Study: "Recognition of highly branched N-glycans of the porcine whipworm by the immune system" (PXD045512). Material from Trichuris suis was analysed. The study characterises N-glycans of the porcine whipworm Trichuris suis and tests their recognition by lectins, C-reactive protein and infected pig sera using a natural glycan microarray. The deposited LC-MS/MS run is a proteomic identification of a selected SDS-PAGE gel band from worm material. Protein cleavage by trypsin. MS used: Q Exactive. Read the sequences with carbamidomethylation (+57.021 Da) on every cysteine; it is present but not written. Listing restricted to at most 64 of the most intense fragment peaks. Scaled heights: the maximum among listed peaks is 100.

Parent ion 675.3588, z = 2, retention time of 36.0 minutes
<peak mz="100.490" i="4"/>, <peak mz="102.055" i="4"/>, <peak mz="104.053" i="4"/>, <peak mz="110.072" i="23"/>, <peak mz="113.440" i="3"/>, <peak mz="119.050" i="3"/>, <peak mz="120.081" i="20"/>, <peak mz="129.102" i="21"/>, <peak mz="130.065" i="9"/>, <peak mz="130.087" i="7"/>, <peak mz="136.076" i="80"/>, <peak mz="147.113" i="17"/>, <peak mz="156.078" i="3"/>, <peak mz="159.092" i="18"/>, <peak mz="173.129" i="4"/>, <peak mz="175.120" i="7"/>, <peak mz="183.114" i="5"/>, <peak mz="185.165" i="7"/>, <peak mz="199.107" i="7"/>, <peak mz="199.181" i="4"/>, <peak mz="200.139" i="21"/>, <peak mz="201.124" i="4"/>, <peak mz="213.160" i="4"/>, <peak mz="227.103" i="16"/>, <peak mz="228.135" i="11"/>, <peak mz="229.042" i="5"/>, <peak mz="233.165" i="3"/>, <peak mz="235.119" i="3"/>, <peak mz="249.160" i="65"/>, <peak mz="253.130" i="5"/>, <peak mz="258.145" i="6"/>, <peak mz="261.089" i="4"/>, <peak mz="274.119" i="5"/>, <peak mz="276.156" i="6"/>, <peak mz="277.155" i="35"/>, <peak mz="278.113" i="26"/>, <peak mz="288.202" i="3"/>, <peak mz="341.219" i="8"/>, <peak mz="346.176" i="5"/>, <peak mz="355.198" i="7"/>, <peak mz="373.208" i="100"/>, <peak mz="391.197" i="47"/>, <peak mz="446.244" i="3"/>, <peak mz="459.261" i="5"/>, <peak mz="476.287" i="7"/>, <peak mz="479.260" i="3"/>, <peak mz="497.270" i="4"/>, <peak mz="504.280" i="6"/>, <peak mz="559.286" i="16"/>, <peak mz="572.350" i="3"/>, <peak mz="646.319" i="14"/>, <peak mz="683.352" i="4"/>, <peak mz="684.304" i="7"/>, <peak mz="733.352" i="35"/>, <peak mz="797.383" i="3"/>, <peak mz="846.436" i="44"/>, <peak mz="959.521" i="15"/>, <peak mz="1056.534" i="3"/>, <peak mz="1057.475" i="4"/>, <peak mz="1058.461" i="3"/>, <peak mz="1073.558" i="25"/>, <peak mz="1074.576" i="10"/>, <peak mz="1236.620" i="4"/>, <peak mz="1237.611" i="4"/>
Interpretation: IYNILSSWPEK, almost certain, 99%
Mods: none; Molecular formula: C64H96N14O18; Theoretical neutral mass: 1348.7027 Da; Intensity explained: 80%; Bond coverage: 10 of 10; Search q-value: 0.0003
Peak labels: [(373.208, "y3"), (136.076, "Imm-Y"), (249.160, "a2"), (391.197, "b3"), (846.436, "y7"), (277.155, "b2"), (733.352, "y6"), (278.113, "internal YN"), (1073.558, "y9"), (129.102, "y1-H2O"), (200.139, "internal NI-CO"), (159.092, "Imm-W"), (147.113, "y1"), (227.103, "internal PE"), (559.286, "y4"), (959.521, "y8"), (646.319, "y5"), (228.135, "internal NI"), (341.219, "internal NIL"), (199.107, "internal PE-CO"), (355.198, "y3-H2O"), (130.087, "y1-NH3"), (476.287, "a4"), (504.280, "b4"), (258.145, "y2-H2O"), (276.156, "y2"), (274.119, "internal SW"), (183.114, "internal LS-H2O"), (201.124, "internal LS"), (1236.620, "y10"), (173.129, "internal LS-CO"), (102.055, "Imm-E")]